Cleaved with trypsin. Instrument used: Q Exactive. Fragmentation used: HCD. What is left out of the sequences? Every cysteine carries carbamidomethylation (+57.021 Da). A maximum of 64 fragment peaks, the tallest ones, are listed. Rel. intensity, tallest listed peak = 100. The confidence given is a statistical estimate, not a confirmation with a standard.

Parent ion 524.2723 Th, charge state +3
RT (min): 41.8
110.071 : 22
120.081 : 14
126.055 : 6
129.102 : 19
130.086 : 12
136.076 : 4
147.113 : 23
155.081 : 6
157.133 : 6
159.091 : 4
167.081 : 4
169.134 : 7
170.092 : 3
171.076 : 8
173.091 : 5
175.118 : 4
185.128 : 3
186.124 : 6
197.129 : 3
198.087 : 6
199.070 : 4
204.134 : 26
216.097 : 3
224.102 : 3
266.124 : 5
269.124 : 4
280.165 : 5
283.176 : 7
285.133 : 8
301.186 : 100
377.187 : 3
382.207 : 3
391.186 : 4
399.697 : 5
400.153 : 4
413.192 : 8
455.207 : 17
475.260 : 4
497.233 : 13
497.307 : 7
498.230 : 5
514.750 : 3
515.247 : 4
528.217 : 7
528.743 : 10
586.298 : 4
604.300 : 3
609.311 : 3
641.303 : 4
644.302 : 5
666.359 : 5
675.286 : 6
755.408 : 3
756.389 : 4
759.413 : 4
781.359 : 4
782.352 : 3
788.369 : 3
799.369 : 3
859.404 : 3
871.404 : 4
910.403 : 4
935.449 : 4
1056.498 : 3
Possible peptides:
#1 QSALDFHQFPVPGK	very strong
Modifications: none | Chemical formula: C73H107N19O20 | Matched intensity: 73% | Bond coverage: 8 of 13 | Neutral mass: 1569.795 Da | Order not fixed by the main ion series: Q1-S2, A3-L4, F6-H7, Q8-F9, P10-V11
Peak assignments: y1 147.113 | y2 204.134 | y3 301.186 | y5 497.307 | y10++ 586.298 | b2 216.097 | b5 515.247 | b7 799.369 | y1-H2O 129.102 | y1-NH3 130.086 | y2-H2O 186.124 | y3-H2O 283.176 | y7-NH3 755.408 | b2-H2O 198.087 | b2-NH3 199.070 | b3-H2O 269.124 | b4-H2O 382.207 | b5-H2O 497.233 | b6-H2O 644.302 | b7-H2O 781.359 | b7-NH3 782.352 | b7-H2O++ 391.186 | b8-NH3 910.403 | b9-H2O++ 528.743 | int PG 155.081 | int AL-CO 157.133 | int PV-CO 169.134 | int AL 185.128 | int PV 197.129 | int HQ 266.124 | int FH 285.133 | int FHQ 413.192 | int DFHQ 528.217 | imm. H 110.071 | imm. F 120.081